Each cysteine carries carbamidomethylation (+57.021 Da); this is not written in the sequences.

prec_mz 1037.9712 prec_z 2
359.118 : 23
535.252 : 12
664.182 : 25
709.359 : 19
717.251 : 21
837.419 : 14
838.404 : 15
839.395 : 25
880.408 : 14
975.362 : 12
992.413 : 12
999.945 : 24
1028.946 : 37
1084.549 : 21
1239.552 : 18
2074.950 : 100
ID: DDQNNEYLFVENNGIYK (toss-up)
Observed mass: 2073.928 Da
Explained peaks: 837.419 -> y7, 359.118 -> b3, 992.413 -> b8, 975.362 -> b8-NH3, 1028.946 -> parent-H2O 2+

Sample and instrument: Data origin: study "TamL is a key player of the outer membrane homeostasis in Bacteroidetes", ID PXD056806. Derived from Flavobacterium johnsoniae. The sample: medium: CYE medium. Protease for the digest: trypsin. Measurements were performed with timsTOF Pro as the instrument.